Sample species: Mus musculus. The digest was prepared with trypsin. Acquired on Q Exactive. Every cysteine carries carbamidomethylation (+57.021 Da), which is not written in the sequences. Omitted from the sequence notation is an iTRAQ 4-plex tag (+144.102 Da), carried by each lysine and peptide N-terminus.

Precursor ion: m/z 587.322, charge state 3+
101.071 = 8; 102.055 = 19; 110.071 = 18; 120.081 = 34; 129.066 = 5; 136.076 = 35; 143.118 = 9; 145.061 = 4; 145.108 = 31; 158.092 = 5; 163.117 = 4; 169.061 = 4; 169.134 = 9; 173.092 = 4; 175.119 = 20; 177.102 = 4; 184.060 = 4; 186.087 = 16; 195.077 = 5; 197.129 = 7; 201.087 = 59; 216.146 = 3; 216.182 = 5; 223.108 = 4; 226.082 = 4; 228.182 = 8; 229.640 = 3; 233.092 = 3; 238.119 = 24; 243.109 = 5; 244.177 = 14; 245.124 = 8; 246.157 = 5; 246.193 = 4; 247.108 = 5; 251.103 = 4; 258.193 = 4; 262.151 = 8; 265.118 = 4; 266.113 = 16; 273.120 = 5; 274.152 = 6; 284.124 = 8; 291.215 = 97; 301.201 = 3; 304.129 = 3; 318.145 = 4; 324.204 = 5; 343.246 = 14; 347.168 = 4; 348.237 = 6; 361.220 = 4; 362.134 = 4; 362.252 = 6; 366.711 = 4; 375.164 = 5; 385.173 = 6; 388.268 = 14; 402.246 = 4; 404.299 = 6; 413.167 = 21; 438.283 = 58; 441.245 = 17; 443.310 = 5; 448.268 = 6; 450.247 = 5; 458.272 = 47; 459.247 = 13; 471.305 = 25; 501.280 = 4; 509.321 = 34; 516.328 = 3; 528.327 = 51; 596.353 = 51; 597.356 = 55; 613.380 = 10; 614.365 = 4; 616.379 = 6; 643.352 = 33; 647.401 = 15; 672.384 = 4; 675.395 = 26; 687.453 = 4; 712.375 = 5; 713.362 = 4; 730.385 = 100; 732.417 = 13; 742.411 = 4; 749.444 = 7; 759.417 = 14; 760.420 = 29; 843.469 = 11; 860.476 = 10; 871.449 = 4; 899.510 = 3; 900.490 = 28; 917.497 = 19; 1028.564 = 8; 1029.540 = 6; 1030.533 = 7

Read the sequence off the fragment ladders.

The precursor sits at m/z 587.322 with charge 3+, so the neutral mass is 1758.944 Da.

y ladder from the C-terminus, baseline water + proton = 19.018:
y1 175.119: +156.101 = R
y2 262.151: +87.032 = S
y3 361.220: +99.069 = V
y4 458.272: +97.052 = P
y6 643.352: +185.080 = tentatively A + N, or G + Q, order unknown
y7 730.385: +87.033 = S
y8 843.469: +113.084 = L/I
y9 900.490: +57.021 = G
End of the y ladder to MH+: 859.46 = a gap, not read here

b ladder as read from the N-terminus, with a proton (1.007) as the base:
b1 244.177: +243.170 = V with the terminal +144.10
b2 343.246: +99.069 = V
b3 471.305: +128.059 = Q
b4 528.327: +57.022 = G
b5 675.395: +147.068 = F
b6 732.417: +57.022 = G
b7 860.476: +128.059 = Q
b8 917.497: +57.021 = G

That gives VVQGFGQGLS{185.080}PVSR; these steps do not settle the rest. I and L are not distinguished.

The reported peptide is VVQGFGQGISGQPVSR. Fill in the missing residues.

The gap of 185.080 is GQ, calculated 185.080.
The whole peptide comes to 1758.950 Da, against 1758.944 measured.

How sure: 99%
Peak annotations: 175.119 y(1); 262.151 y(2); 361.220 y(3); 458.272 y(4); 229.640 y(4)^2; 643.352 y(6); 730.385 y(7); 843.469 y(8); 900.490 y(9); 244.177 b(1); 343.246 b(2); 471.305 b(3); 528.327 b(4); 675.395 b(5); 732.417 b(6); 860.476 b(7); 917.497 b(8); 158.092 y(1)-17; 245.124 y(2)-17; 441.245 y(4)-17; 712.375 y(7)-18; 713.362 y(7)-17; 216.182 a(1); 443.310 a(3); 647.401 a(5); 243.109 internal GQG; 273.120 internal SGQ; 101.071 Imm-Q; 120.081 Imm-F; 145.108 cleaved tag